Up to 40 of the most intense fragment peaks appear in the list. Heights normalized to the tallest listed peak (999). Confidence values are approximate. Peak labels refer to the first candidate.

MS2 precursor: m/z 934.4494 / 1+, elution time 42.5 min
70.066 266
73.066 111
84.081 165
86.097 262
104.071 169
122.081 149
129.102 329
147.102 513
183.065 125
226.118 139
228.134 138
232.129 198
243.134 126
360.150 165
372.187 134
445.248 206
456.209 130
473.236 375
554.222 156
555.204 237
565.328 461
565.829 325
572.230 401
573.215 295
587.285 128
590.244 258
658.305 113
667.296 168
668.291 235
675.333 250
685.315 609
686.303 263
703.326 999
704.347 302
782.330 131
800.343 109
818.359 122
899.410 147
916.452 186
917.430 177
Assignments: 232.129 (y2 +NV), 704.347 (y7), 590.244 (b6), 703.326 (b7 +I), 572.230 (b6-H2O), 573.215 (b6-NH3), 685.315 (b7-H2O), 686.303 (b7-NH3), 800.343 (b8-NH3), 675.333 (a7), 916.452 (parent-H2O), 917.430 (parent-NH3), 228.134 (NI internal), 360.150 (TGSN internal), 372.187 (GSNI internal), 86.097 (imm. L/I)
Putative peptide: TETGSNINV, 90%
Modified residues: none
Monoisotopic mass: 933.4403 Da
Intensity explained: 49%
Cleavages seen: 3 of 8
Source protein: Sister chromatid cohesion protein PDS5 homolog A (PDS5A, Q29RF7)
Protein positions: 1162-1170
Taxon: Homo sapiens
Observed mass: 933.442 Da
Order taken from the database: T1-E2, T3-N6, N8-V9

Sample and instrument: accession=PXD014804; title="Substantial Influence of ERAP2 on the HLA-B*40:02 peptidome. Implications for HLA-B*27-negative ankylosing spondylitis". The specimen is from Homo sapiens. Recorded for this sample: strain: HMy2.C1R transfected with HLA-B*40:02; material: B lymphoblastoid cells; extract: HLA class I-bound peptides (W6/32 immunoaffinity, acid elution). No protease digestion was performed before the peptides were measured. Acquisition: HCD on Q Exactive.